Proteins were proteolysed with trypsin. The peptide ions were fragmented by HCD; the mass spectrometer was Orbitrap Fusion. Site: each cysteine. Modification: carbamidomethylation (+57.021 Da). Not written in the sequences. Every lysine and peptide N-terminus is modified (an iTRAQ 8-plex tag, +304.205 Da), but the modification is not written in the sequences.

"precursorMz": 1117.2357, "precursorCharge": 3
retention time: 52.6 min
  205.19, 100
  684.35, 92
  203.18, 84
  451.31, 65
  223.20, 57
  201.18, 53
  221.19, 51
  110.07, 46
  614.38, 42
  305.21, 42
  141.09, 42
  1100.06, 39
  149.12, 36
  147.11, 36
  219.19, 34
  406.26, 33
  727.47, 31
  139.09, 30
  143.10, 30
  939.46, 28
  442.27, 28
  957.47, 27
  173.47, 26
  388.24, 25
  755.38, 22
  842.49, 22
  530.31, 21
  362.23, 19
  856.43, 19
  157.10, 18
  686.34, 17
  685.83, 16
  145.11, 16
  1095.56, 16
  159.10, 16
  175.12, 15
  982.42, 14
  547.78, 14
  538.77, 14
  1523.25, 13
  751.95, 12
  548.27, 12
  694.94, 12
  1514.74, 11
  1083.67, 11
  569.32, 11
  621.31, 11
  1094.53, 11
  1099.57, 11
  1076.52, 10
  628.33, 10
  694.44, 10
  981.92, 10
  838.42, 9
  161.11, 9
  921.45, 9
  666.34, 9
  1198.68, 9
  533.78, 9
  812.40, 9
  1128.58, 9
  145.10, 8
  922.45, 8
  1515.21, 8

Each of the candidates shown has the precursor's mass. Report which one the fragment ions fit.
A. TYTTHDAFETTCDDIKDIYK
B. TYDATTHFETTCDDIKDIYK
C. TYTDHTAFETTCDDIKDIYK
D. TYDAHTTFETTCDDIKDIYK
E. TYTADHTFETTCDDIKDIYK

The answer is B. Matched b and y ions per candidate: 14 for A, 18 for B, 15 for C, 16 for D and 15 for E.

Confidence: firm
Peak annotations:
imm(H)	110.07
b1	406.26
y1	451.31
b7-H2O²⁺	538.77
b7²⁺	547.78
b2	569.32
y2	614.38
b8²⁺	621.31
b3-H2O	666.34
b3	684.35
b9²⁺	685.83
y6²⁺	694.44
y6²⁺ 13C	694.94
y3	727.47
y7²⁺	751.95
b4	755.38
b5-H2O	838.42
y4	842.49
b5	856.43
b6-H2O	939.46
b6	957.47
b14²⁺	981.92
b14²⁺ 13C	982.42
b7-H2O	1076.52
b7	1094.53
y13²⁺	1128.58